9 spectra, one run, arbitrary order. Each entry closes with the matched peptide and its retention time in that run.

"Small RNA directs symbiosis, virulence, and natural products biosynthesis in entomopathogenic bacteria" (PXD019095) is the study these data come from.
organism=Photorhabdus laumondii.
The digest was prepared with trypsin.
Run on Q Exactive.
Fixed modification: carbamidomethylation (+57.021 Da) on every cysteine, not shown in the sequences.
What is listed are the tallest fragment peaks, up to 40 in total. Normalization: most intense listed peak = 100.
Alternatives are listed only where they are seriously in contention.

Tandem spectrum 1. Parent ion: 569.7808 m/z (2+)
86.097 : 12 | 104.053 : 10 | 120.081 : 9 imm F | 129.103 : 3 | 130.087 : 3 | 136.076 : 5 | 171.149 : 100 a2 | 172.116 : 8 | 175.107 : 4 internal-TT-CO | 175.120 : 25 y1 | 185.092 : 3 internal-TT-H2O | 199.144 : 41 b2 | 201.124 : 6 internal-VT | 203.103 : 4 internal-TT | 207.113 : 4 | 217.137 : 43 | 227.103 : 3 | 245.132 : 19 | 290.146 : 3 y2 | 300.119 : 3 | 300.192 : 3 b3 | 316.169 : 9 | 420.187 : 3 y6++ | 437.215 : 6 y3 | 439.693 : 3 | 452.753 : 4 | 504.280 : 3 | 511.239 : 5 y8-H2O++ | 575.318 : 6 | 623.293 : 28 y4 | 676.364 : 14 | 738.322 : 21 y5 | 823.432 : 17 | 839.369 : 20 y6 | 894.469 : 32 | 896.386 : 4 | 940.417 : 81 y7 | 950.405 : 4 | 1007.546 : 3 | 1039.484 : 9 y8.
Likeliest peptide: VVTTDWFDR (prob. 99%)
Retention time: 42.1 min

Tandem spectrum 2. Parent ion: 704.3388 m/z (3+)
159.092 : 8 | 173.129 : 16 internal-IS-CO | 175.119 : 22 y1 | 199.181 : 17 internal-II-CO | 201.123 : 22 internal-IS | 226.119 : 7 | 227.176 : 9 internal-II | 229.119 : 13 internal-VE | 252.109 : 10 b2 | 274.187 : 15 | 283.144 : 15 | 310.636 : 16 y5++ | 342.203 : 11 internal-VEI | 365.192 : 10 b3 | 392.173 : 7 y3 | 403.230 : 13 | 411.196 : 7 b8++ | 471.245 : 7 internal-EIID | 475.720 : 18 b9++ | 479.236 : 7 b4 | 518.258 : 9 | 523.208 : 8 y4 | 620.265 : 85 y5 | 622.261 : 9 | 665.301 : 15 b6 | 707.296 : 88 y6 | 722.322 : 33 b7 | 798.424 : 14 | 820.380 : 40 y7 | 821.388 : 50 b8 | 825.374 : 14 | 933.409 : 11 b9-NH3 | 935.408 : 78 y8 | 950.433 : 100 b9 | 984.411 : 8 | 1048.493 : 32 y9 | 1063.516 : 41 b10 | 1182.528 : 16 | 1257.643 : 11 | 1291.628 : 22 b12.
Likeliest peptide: NHLNGEGVEIIDISPMGCR (prob. 99%)
Retention time: 48.1 min

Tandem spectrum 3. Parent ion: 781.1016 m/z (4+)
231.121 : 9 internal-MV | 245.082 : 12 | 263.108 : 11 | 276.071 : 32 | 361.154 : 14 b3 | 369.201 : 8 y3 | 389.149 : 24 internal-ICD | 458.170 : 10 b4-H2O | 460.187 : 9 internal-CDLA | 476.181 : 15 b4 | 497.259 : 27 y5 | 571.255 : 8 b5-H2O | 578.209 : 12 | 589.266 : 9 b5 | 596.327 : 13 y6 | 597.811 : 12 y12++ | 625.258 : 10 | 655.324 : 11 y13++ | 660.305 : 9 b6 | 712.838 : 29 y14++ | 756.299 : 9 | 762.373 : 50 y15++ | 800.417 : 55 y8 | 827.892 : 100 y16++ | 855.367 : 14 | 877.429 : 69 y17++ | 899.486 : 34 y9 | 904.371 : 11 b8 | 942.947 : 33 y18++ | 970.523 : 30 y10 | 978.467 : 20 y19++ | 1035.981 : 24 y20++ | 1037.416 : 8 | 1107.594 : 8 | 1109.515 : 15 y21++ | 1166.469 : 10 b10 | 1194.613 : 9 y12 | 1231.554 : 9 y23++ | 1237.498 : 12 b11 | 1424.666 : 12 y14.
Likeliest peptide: SICDLADEFDAMVMVDDSHAVGFVGAHGR (prob. 99%)
Retention time: 71.9 min

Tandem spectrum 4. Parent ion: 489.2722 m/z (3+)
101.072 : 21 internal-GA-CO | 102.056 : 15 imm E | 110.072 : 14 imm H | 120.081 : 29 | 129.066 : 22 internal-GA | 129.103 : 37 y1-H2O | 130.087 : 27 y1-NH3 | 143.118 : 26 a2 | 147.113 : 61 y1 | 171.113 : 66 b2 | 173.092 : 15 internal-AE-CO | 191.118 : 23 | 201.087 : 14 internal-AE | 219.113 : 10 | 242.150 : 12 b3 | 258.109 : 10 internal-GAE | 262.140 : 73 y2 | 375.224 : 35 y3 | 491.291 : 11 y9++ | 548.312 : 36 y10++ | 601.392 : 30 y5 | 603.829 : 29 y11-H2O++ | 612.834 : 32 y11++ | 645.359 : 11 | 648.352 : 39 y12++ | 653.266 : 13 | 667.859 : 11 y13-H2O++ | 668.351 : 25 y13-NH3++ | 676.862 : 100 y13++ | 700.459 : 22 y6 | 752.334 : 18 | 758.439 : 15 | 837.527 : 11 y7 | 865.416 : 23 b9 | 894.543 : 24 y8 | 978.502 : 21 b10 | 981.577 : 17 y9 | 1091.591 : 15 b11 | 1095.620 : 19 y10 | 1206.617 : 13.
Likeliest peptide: LGAENSGHVILLDK (prob. 99%)
Retention time: 30.2 min

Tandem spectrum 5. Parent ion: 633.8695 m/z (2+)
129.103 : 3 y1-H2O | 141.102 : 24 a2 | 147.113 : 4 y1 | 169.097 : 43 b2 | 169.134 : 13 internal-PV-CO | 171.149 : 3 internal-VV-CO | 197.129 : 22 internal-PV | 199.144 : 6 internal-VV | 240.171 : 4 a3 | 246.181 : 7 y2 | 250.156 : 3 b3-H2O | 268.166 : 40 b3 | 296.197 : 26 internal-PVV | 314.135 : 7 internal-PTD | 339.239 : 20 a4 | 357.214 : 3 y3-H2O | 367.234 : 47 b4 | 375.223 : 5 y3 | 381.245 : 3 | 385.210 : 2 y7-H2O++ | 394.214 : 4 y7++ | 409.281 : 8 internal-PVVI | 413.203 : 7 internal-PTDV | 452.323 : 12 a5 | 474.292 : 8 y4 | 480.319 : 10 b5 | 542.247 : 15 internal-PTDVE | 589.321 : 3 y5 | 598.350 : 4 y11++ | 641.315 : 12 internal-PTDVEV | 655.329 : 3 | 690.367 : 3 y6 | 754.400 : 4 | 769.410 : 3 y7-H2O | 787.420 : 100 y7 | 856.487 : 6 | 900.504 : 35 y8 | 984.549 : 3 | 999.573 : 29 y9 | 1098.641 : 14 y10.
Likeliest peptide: APVVIPTDVEVK (prob. 99%)
Retention time: 42.1 min

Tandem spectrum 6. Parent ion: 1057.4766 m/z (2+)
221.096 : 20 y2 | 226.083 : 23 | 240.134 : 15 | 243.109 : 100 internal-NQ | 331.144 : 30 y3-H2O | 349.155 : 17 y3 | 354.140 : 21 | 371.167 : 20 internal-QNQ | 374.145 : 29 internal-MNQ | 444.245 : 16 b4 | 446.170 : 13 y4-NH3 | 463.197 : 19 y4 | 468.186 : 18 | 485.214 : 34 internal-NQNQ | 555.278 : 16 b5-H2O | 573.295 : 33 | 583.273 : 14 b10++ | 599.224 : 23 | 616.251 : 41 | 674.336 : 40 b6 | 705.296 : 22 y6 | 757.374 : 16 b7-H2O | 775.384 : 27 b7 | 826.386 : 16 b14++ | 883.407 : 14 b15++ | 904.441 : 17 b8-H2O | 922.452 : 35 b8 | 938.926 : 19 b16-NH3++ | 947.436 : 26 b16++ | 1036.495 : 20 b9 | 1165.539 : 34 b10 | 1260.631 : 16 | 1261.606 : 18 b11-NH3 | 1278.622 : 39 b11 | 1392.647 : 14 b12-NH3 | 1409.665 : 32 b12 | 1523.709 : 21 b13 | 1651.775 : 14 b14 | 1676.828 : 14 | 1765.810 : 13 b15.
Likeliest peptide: VSEKETTFNELMNQNQMA (prob. 99%)
Retention time: 43.4 min

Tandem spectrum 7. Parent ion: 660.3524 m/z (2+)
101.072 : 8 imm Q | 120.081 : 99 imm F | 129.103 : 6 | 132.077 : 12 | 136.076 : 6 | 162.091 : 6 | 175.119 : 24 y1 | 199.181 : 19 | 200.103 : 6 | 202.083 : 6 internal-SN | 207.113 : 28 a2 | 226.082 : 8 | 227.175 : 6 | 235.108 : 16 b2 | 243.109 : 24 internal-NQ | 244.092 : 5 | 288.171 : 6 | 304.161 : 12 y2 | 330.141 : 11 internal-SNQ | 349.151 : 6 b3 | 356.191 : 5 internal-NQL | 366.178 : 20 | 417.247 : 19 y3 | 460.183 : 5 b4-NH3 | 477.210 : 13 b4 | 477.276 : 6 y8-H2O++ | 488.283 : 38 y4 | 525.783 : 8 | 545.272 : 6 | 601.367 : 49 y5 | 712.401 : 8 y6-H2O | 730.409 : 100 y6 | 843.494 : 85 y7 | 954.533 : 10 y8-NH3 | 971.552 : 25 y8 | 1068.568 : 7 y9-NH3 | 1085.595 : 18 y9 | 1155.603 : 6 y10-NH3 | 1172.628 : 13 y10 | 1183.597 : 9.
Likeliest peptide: FSNQLELALER (prob. 99%)
Retention time: 47.1 min

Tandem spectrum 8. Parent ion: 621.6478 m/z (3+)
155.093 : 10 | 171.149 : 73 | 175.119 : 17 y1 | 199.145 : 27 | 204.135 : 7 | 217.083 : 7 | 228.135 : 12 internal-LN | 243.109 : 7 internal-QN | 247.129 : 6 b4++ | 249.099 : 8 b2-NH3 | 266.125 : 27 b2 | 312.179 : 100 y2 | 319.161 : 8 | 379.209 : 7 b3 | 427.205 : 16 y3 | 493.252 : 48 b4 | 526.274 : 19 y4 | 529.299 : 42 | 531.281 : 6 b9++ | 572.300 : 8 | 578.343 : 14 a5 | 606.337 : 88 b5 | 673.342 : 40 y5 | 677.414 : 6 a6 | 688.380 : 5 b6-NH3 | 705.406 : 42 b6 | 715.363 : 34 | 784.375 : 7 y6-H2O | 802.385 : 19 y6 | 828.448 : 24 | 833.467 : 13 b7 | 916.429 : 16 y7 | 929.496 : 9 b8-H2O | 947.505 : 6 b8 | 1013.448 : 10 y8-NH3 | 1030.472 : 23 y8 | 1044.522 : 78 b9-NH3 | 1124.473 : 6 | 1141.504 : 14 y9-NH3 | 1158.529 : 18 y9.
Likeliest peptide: HQLNIVQNNEFVDHR (prob. 99%)
Retention time: 27.5 min

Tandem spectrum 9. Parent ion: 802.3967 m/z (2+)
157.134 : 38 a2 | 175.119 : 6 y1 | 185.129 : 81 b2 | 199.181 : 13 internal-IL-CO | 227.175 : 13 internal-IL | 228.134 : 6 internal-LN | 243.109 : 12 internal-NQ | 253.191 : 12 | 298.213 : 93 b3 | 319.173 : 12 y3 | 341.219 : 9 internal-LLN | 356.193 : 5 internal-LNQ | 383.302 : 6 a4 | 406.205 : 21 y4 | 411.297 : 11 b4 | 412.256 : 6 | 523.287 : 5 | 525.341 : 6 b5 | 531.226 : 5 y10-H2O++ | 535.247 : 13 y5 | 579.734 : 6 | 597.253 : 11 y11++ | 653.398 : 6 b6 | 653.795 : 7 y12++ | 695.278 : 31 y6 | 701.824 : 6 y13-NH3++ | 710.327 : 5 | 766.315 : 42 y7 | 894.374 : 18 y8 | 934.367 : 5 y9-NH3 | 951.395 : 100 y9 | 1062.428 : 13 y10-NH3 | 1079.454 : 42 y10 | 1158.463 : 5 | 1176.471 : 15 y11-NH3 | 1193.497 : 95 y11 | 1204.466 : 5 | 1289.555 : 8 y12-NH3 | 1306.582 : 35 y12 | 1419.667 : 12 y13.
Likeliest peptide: AILLNQGQACESGSR (prob. 99%)
Retention time: 24.2 min